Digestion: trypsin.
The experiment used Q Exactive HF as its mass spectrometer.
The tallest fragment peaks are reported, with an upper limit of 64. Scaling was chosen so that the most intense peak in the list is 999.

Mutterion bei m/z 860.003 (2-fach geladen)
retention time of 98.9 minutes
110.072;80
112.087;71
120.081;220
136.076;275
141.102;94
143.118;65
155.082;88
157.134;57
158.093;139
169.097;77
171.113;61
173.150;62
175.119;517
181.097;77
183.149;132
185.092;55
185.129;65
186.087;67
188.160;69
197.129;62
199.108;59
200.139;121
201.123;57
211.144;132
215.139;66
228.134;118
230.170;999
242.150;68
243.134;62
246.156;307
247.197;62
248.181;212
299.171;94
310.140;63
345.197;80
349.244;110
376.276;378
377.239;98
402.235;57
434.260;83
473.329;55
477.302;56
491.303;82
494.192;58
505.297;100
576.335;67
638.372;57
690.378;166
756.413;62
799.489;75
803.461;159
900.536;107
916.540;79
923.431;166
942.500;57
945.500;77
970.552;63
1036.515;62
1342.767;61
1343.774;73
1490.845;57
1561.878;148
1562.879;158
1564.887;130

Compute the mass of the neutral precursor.
1717.991 Da = 2 × (m/z − 1.00728).

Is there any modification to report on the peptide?
Yes. On the peptide: a TMT 6/10/11-plex tag on the N-terminus.

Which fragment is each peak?
112.087 → imm(R-NH3)
120.081 → imm(F)
158.093 → y1-NH3
175.119 → y1
230.170 → intact tag
246.156 → y2
299.171 → internal ANL
349.244 → a1
377.239 → b1
402.235 → y7 2+
434.260 → b2
477.302 → a3
505.297 → b3
576.335 → b4
690.378 → b5
803.461 → b6
916.540 → b7
1342.767 → y13
1343.774 → y13 isotope

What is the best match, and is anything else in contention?
(tmt)-FGAANLLTTILEAR (99%)
Further peaks fit a co-eluting peptide: (tmt)-QTALGVTPTELAAQLTPWLGQR [z=3] - y6 756.413, b6 799.489, b7 900.536, y8 970.552